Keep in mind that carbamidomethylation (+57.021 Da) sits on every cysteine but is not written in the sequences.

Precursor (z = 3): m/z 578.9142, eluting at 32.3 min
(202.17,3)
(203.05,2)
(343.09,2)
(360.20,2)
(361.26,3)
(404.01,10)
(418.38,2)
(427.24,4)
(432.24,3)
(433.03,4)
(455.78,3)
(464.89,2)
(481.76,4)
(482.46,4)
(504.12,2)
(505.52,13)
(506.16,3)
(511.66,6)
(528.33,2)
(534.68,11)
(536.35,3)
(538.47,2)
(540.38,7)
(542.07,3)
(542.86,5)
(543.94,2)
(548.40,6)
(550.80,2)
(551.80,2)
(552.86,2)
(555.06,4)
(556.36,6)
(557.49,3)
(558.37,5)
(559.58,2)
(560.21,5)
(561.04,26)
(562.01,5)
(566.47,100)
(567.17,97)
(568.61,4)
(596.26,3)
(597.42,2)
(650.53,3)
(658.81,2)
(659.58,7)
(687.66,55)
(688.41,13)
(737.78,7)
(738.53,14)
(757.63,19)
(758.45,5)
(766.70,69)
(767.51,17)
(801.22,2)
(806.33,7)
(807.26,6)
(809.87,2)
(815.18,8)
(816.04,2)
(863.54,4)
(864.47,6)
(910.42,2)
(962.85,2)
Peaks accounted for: y6^2 (404.01), y7 +G (864.47), y9^2 +HV (550.80), y12^2 +GCG (687.66), y13^2 +T (738.53), y14^2 +G (766.70), b4 (361.26), y15-H2O^3 (534.68), b4-H2O (343.09), b6-H2O (560.21), b12-H2O^2 or b6-NH3 (561.04)
Potential peptides:
1) N(+0.98)SGTGCGHVGPIN(+0.98)CFR | 0.95
Calculated mass: 1733.7250 Da | Bond coverage: 6 of 15 | Precursor neutral mass: 1733.721 Da | Order not fixed by the main ion series: N1-S2, G5-G7, H8-V9, P11-R16

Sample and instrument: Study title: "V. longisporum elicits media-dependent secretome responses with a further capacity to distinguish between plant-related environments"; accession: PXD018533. This one is from Verticillium longisporum. Recorded for this sample: strain: Vl43; material: culture supernatant (exoproteome); medium: simulated xylem medium; time: 4 days in test medium after 4 days pre-culture. The digest was prepared with trypsin. Instrument: LTQ Orbitrap Velos; fragmentation: CID. MS2 resolution: low (0.5 m/z tolerance).